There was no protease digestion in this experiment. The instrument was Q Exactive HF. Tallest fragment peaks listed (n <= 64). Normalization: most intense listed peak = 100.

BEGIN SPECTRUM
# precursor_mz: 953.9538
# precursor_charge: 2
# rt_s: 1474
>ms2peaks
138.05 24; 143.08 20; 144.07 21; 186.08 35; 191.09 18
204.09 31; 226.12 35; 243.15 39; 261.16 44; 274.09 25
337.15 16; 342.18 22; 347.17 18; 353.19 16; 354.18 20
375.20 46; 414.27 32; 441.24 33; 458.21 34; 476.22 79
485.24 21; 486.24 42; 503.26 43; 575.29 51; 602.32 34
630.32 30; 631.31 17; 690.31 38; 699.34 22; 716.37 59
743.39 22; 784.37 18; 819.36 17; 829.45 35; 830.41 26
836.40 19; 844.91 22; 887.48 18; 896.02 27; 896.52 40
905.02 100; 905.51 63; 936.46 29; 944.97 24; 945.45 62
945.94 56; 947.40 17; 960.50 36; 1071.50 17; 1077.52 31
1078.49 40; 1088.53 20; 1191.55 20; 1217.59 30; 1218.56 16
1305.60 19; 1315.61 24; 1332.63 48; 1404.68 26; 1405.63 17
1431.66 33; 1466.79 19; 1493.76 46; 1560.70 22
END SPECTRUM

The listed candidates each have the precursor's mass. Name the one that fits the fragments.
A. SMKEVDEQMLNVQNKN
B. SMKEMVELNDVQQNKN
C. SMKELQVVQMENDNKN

SMKEVDEQMLNVQNKN, labeled A. Compare the matched b and y ions: 19 for A, 8 for B and 6 for C.

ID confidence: 0.99
Assignments:
| m/z | ion |
|---|---|
| 191.09 | a_2+ |
| 261.16 | y_2+ |
| 342.18 | internal-NVQ |
| 347.17 | b_3+ |
| 375.20 | y_3+ |
| 458.21 | b_4-H2O+ |
| 476.22 | b_4+ |
| 486.24 | y_4-NH3+ |
| 503.26 | y_4+ |
| 575.29 | b_5+ |
| 602.32 | y_5+ |
| 690.31 | b_6+ |
| 699.34 | y_6-NH3+ |
| 716.37 | y_6+ |
| 819.36 | b_7+ |
| 829.45 | y_7+ |
| 836.40 | y_14-NH3++ |
| 844.91 | y_14++ |
| 944.97 | parent-H2O++ |
| 945.45 | parent-NH3++ |
| 947.40 | b_8+ |
| 960.50 | y_8+ |
| 1191.55 | b_10+ |
| 1217.59 | y_10+ |
| 1305.60 | b_11+ |
| 1315.61 | y_11-NH3+ |
| 1332.63 | y_11+ |
| 1431.66 | y_12+ |